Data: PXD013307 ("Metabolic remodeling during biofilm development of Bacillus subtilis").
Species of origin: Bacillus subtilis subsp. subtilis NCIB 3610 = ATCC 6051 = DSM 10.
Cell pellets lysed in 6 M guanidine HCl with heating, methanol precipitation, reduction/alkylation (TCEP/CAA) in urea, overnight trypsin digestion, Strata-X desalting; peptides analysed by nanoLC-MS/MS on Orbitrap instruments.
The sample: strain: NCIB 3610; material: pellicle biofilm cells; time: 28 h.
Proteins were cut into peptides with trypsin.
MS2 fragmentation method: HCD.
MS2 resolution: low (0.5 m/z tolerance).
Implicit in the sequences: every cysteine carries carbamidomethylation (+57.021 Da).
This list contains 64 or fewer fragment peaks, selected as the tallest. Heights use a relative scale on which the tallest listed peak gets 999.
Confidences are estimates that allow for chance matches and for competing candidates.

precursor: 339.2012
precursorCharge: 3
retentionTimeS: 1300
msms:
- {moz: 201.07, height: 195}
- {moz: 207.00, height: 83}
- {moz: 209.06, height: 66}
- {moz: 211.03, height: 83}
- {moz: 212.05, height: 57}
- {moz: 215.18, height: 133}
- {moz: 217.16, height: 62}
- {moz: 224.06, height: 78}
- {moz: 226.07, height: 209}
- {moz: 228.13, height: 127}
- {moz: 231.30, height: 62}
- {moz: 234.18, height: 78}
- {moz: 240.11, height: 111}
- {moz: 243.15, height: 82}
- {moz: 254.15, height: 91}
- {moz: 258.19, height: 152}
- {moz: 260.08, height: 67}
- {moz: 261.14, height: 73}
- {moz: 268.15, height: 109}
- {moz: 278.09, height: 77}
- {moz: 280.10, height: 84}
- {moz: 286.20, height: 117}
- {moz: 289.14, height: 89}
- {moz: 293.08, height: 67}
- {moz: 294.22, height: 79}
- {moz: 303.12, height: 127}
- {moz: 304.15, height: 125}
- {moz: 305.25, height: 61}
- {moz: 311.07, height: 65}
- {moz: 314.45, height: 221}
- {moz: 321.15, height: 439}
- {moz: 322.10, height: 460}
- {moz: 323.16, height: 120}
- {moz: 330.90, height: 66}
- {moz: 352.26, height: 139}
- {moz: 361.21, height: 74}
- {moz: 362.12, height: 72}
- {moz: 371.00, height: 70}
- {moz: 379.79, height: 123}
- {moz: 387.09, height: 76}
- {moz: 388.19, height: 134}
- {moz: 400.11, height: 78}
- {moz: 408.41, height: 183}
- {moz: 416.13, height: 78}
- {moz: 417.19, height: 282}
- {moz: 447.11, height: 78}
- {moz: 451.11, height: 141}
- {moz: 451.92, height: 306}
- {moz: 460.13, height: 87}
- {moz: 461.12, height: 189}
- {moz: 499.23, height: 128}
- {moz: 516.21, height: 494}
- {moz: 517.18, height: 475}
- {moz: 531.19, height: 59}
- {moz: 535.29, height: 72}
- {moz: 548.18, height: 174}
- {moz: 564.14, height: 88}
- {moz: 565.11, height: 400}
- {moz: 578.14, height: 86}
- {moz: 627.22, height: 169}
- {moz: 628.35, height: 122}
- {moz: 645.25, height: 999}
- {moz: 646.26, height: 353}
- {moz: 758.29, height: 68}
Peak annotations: 645.25 -> y5, 516.21 -> y4, 646.26 -> y5 M+1, 451.92 -> y8 2+, 417.19 -> y3, 201.07 -> b2, 408.41 -> y7 2+, 499.23 -> y4-NH3, 303.12 -> y2, 379.79 -> y6 2+, 240.11 -> b3-H2O, 758.29 -> y6, 209.06 -> y3 2+
Candidate: LSGIEVNRK
Reliability: secure, 99%
Modified residues: none
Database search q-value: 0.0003
From protein: Large ribosomal subunit protein bL20 (rplT, P55873)
Taxon: Bacillus subtilis
Order taken from the database: R8-K9